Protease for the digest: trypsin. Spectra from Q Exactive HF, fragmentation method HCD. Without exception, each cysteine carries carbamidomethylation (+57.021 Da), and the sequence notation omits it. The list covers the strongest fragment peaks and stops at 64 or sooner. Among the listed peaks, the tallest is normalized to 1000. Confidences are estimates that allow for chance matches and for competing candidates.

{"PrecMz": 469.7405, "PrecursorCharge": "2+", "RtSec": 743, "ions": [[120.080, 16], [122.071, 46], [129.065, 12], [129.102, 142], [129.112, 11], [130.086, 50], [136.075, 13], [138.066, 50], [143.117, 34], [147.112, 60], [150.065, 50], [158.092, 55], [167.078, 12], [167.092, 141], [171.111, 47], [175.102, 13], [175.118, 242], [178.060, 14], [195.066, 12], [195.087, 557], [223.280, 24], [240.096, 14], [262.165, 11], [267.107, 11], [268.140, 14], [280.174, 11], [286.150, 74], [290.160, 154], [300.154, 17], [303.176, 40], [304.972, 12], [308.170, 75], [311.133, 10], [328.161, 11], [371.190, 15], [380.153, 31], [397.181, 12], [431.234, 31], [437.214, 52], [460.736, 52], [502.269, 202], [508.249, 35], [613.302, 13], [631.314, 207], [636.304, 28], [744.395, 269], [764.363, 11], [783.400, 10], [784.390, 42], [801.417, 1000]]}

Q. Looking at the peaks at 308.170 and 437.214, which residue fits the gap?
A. With a residue mass of 129.043, glutamate (E) matches the gap of 129.044.

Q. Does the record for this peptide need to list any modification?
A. No modification to report.

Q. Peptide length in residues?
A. Number of residues: 8.

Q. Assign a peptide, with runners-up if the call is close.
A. HGLEAQQR
Estimated probability: 99%

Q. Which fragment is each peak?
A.
y1	175.12
y2	303.18
y3	431.23
y4	502.27
y5	631.31
y6	744.40
y7	801.42
b2	195.09
b3	308.17
b4	437.21
b5	508.25
b6	636.30
b7	764.36
y1-NH3	158.09
y2-NH3	286.15
y5-H2O	613.30
y7-H2O	783.40
y7-NH3	784.39
b3-H2O	290.16
a2	167.09
a3	280.17
prec-H2O(2+)	460.74
internal GL-CO	143.12
internal GL	171.11
internal GLE	300.15
internal AQQ	328.16
internal GLEA	371.19
immonium R	129.11